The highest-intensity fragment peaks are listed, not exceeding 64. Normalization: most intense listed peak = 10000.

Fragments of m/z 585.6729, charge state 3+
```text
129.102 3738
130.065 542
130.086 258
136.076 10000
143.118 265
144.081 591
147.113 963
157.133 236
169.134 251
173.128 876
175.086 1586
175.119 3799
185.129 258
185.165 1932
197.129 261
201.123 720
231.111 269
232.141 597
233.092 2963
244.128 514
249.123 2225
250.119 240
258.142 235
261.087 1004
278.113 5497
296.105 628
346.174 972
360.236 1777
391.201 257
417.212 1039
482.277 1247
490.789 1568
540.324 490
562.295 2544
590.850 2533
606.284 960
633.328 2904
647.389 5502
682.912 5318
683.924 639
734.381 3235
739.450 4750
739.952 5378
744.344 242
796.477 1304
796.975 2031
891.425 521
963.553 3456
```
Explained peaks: 175.119: y1 | 490.789: y8^2+ | 540.324: y9^2+ | 590.850: y10^2+ | 647.389: y11^2+ | 682.912: y12^2+ | 739.450: y13^2+ | 796.477: y14^2+ | 278.113: b2 | 391.201: b3 | 963.553: y8-NH3 | 482.277: y8-NH3^2+ | 261.087: b2-NH3 | 250.119: a2 | 157.133: int LA-CO | 169.134: int VP-CO | 173.128: int TV-CO | 185.129: int LA | 197.129: int VP | 201.123: int TV | 136.076: immonium Y | 739.952: y13^2+ isotope | 796.975: y14^2+ isotope
Assignment: YNLALTVPVRNPNKR (99%)
Mods: none | Chemical formula: C78H131N25O21 | Calculated monoisotopic mass: 1753.9951 Da | Intensity explained: 64% | Cleavages seen: 8 of 14 | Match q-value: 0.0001 | Precursor neutral mass: 1753.997 Da | Order not shown by the fragments: P8-K14

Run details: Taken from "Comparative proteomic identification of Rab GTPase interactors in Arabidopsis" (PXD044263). Source organism: Arabidopsis thaliana. The sample: strain: Col-0; material: roots; treatment: naphthyl acetic acid; dose: 5 µM; time: 3 days after treatment (17 days growth); medium: 0.3x Murashige and Skoog, 1% sucrose, liquid; extract: anti-GFP co-immunoprecipitation of crosslinked microsomes. The protein sample was treated with trypsin for digestion. The mass spectrometer used for acquisition was Q Exactive.